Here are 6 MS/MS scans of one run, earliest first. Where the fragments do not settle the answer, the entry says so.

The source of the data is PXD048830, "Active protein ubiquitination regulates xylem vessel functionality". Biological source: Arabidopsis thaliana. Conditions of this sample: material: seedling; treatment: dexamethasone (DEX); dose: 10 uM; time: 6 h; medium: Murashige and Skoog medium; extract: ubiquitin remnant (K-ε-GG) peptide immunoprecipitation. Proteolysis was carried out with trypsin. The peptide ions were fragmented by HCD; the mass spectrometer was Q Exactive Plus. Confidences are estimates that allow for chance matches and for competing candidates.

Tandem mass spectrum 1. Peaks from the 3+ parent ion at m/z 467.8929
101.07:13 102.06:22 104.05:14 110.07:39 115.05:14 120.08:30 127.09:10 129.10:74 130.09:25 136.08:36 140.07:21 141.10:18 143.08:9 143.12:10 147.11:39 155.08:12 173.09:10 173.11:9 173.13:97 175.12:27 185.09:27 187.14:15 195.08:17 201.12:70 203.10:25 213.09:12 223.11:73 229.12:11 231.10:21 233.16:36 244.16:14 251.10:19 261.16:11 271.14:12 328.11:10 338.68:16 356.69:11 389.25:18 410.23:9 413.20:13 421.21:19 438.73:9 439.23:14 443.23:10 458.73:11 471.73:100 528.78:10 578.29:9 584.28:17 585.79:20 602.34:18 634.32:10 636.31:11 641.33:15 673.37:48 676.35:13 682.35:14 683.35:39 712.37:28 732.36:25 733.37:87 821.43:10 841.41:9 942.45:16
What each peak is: 147.11 (y1) | 389.25 (y2) | 641.33 (y4) | 712.37 (y5) | 356.69 (y5 2+) | 841.41 (y6) | 421.21 (y6 2+) | 942.45 (y7) | 471.73 (y7 2+) | 585.79 (y9 2+) | 636.31 (y10 2+) | 231.10 (b2) | 129.10 (y1-H2O) | 130.09 (y1-NH3) | 213.09 (b2-H2O) | 328.11 (b3-H2O) | 102.06 (a1) | 203.10 (a2) | 110.07 (imm(H))
Putative IDs:
1) ETDITEADHK[+114.0429]K picked at isotope +1	secure, 98%
Mods: a diglycine remnant of ubiquitin on K10
Intensity explained: 34%
Backbone bonds with an ion: 8 of 10

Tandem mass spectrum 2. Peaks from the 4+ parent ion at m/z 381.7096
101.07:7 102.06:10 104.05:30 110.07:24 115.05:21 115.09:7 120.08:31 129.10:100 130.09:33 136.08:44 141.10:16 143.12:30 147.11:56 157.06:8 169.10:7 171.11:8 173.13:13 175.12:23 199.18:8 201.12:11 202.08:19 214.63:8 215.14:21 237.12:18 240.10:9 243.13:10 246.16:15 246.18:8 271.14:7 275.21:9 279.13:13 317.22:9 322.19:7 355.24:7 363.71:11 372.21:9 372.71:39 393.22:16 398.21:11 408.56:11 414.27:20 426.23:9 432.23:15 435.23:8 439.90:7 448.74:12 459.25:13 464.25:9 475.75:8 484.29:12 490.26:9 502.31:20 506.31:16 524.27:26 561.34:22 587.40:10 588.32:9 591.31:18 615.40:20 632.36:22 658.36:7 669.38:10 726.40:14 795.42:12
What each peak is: 147.11 (y1) | 275.21 (y2) | 632.36 (y5) | 795.42 (y6) | 398.21 (y6 2+) | 448.74 (y7 2+) | 243.13 (b2) | 129.10 (y1-H2O) | 130.09 (y1-NH3) | 215.14 (a2) | 102.06 (imm(E)) | 136.08 (imm(Y))
Putative IDs:
1) LEK[+114.0429]AATYDEIKK picked at isotope +1	secure, 99%
Mods: a diglycine remnant of ubiquitin on K3
Intensity explained: 32%
Backbone bonds with an ion: 6 of 11

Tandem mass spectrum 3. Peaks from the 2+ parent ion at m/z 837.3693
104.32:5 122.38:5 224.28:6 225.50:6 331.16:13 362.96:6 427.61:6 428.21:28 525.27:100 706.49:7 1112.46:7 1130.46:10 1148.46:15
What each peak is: 331.16 (y4) | 428.21 (y5) | 525.27 (y6) | 1148.46 (b10) | 1130.46 (b10-H2O)
Putative IDs:
1) DK[+114.0429]SDSDDATVPPPSGA picked at isotope +1	uncertain, 60%
2) another sequence or form	uncertain, 40%

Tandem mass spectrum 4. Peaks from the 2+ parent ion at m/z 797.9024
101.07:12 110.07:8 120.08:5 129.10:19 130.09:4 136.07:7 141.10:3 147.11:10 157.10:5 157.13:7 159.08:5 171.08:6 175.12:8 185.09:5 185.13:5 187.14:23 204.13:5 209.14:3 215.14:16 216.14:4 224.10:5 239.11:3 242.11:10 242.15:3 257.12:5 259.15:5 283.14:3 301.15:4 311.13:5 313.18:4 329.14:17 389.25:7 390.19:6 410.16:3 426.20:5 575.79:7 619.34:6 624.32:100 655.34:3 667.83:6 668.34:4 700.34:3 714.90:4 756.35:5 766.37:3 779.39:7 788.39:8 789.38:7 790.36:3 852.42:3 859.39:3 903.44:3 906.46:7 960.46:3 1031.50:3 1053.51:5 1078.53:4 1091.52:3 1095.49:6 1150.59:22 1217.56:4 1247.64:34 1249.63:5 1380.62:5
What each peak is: 147.11 (y1) | 389.25 (y2) | 619.34 (y4) | 906.46 (y7) | 1053.51 (y8) | 1150.59 (y9) | 575.79 (y9 2+) | 1247.64 (y10) | 624.32 (y10 2+) | 667.83 (y11 2+) | 159.08 (b2) | 129.10 (y1-H2O) | 130.09 (y1-NH3) | 242.11 (b3-H2O) | 329.14 (b4-H2O) | 426.20 (b5-H2O) | 788.39 (precursor-H2O 2+) | 157.10 (int SP-CO) | 185.09 (int SP) | 120.08 (imm(F))
Putative IDs:
1) GTTSPPFGMVTEK[+114.0429]K picked at isotope +1	secure, 99%
Mods: a diglycine remnant of ubiquitin on K13
Intensity explained: 55%
Backbone bonds with an ion: 9 of 13

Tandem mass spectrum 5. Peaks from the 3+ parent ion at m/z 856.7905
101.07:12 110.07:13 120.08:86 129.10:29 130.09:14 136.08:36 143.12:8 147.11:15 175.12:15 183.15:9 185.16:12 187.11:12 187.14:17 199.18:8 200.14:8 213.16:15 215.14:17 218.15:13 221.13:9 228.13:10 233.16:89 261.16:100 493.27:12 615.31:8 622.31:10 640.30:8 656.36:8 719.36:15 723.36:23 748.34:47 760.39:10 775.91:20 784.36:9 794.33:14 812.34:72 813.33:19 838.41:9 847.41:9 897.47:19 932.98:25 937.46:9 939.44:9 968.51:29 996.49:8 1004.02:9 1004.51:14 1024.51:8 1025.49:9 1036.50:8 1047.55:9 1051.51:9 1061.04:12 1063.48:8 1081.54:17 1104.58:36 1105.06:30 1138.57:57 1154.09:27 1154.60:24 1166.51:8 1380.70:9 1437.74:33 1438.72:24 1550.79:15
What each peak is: 147.11 (y1) | 218.15 (y2) | 493.27 (y4) | 622.31 (y5) | 723.36 (y6) | 1024.51 (y9) | 1081.54 (y10) | 1138.57 (y11) | 1380.70 (y12) | 1437.74 (y13) | 719.36 (y13 2+) | 1550.79 (y14) | 775.91 (y14 2+) | 897.47 (y17 2+) | 932.98 (y18 2+) | 968.51 (y19 2+) | 1004.02 (y20 2+) | 1061.04 (y21 2+) | 1104.58 (y22 2+) | 1154.09 (y23 2+) | 261.16 (b2) | 129.10 (y1-H2O) | 130.09 (y1-NH3) | 200.14 (y2-H2O) | 615.31 (b6-NH3) | 233.16 (a2) | 185.16 (int LV-CO) | 187.11 (int VS) | 187.14 (int TI-CO) | 213.16 (int LV) | 215.14 (int TI) | 101.07 (imm(Q)) | 120.08 (imm(F)) | 1004.51 (y20 2+ isotope)
Putative IDs:
1) FLVSNAAAGSVIGK[+114.0429]GGSTITEFQAK picked at isotope +1	secure, 98%
Mods: a diglycine remnant of ubiquitin on K14
Intensity explained: 64%
Backbone bonds with an ion: 18 of 24

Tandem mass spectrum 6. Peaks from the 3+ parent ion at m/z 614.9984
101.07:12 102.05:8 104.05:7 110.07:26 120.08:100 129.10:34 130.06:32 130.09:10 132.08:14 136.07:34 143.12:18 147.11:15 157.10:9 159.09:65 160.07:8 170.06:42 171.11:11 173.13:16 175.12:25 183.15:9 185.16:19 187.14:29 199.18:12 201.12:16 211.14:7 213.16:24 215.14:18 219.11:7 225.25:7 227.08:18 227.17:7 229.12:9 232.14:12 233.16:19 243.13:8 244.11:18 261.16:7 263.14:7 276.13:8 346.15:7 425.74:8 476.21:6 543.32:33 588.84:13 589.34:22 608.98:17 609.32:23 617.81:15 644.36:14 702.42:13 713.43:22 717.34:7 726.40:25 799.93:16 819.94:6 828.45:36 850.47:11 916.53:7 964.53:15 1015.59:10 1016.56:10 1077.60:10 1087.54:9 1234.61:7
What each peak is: 175.12 (y1) | 543.32 (y5) | 713.43 (y7) | 850.47 (y8) | 425.74 (y8 2+) | 964.53 (y9) | 1077.60 (y10) | 588.84 (y11 2+) | 726.40 (y13 2+) | 799.93 (y14 2+) | 828.45 (y15 2+) | 244.11 (b2) | 644.36 (y12-NH3 2+) | 819.94 (y15-NH3 2+) | 608.98 (precursor-NH3 3+) | 143.12 (int GL-CO) | 171.11 (int GL) | 183.15 (int LP-CO) | 185.16 (int VI-CO) | 211.14 (int LP) | 213.16 (int VI) | 276.13 (int FQ) | 101.07 (imm(Q)) | 110.07 (imm(H)) | 120.08 (imm(F)) | 159.09 (imm(W)) | 609.32 (precursor-NH3 3+ isotope)
Putative IDs:
1) WGFFQVINHGLPSALR picked at isotope +1	secure, 99%
Mods: none
Intensity explained: 53%
Backbone bonds with an ion: 10 of 15